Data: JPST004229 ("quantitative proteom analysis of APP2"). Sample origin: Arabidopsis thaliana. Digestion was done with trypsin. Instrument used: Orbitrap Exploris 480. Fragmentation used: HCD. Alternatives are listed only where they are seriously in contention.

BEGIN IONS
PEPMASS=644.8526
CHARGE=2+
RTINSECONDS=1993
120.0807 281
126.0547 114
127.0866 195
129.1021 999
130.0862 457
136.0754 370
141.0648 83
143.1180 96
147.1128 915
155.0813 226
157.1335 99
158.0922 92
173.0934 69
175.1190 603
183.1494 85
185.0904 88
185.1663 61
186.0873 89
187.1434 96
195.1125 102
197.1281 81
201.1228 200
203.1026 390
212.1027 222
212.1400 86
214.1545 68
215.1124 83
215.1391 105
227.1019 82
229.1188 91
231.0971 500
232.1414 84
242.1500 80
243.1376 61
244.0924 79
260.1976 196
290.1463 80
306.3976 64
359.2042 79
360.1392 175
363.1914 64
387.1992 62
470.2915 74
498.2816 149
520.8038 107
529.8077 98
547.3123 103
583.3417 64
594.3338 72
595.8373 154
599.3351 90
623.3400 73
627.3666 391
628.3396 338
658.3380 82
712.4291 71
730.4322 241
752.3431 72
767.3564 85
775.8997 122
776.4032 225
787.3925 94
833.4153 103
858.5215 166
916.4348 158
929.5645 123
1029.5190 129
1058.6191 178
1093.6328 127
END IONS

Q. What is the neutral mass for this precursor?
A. Using (m/z − 1.00728) × 2, the mass is 1287.691 Da.

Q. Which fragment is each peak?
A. y1 = 147.1128, y2 = 260.1976, y6 = 730.4322, y7 = 858.5215, y8 = 929.5645, y9 = 1058.6191, y9 2+ = 529.8077, y10 2+ = 594.3338, b2 = 231.0971, b3 = 360.1392, b6 = 658.3380, b7 = 787.3925, b8 = 916.4348, b9 = 1029.5190, y1-H2O = 129.1021, y1-NH3 = 130.0862, y6-H2O = 712.4291, y9-H2O 2+ = 520.8038, a2 = 203.1026

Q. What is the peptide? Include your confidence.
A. TEEAKVEELIK 99%

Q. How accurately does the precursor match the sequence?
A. The theoretical m/z is 644.8534, which gives an error of -1.2 ppm.

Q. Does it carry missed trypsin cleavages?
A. Yes; the enzyme missed 1, after K5.

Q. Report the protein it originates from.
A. T-complex protein 1 subunit theta (CCT8, Q94K05), residues 274 to 284.